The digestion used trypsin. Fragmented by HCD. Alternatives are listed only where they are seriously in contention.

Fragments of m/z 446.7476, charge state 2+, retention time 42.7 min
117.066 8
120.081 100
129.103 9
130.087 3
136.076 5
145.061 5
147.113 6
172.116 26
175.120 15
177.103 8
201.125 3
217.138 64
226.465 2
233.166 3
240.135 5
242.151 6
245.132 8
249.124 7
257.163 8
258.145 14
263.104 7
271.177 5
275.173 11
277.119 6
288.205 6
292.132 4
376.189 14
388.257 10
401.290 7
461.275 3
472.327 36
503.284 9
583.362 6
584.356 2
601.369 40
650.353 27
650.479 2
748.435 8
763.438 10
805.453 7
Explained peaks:
175.120	y1 +R
288.205	y2 +L
401.290	y3 +L
472.327	y4 +A
601.369	y5 +E
748.435	y6 +F
805.453	y7 +G
145.061	b2 +SG
292.132	b3 +F
271.177	y2-NH3
583.362	y5-H2O
117.066	a2
249.124	int. FE-CO
277.119	int. FE
120.081	Imm-F
Proposed peptide: SGFEALLR (very strong)
Formula: C40H65N11O12 | Intensity explained: 49% | Backbone bonds with an ion: 7 of 7 | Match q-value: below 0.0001 | Measured neutral mass: 891.481 Da | Stretches of unproven order: none